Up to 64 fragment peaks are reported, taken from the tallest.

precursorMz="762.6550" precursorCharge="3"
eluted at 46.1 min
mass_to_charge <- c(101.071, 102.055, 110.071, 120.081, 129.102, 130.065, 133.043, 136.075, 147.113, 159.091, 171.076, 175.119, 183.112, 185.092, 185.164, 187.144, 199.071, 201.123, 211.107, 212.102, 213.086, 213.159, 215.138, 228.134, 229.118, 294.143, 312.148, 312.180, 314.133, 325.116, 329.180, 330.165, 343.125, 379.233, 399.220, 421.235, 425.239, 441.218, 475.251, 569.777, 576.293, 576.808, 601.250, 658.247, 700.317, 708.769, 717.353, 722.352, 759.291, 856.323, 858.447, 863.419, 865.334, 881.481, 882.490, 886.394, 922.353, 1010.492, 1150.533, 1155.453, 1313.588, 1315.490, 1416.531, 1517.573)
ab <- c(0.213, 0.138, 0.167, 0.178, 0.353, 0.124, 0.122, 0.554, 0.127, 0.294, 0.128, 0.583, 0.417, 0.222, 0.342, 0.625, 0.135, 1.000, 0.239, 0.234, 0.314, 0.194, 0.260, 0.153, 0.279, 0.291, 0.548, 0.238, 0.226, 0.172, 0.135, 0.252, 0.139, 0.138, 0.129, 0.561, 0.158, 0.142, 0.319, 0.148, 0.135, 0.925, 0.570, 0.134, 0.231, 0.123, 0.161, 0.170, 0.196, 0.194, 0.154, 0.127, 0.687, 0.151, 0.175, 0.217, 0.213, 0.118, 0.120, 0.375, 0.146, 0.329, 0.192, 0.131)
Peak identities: a2 (201.123); y14(2+) (865.334); int. TI-CO (187.144); y1 (175.119); y4 (601.250); y9 (1155.453); y10 (1315.490); int. PD (213.086); imm W (159.091); b2 (229.118); int. TI (215.138); b3 (330.165); b2-H2O (211.107); y2 (312.180); int. NP (212.102); y5 (700.317); int. PDT (314.133); int. PD-CO (185.092); y6 (886.394); y15(2+) (922.353); y12(2+) (759.291); y14-H2O(2+) (856.323); y11 (1416.531); imm H (110.071); b4-H2O (425.239); int. IN (228.134); y3 (441.218); a1 (102.055); int. TIN (329.180); y10(2+) (658.247); y12 (1517.573); y11(2+) (708.769); imm C(cam) (133.043)
ID: EVTINPDTTC[+57.0215]GN[-17.0265]DWVC[+57.0215]EHR
How sure: moderate, 70%
Not ruled out: something else, very low, 30%

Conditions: Organisms in this study: Mycobacterium tuberculosis and Homo sapiens. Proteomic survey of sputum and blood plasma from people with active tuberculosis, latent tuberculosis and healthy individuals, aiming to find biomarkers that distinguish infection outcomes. Sample details: extract: FASP tryptic digest. Proteolytic enzyme: trypsin. Data were collected with HCD fragmentation on Q Exactive.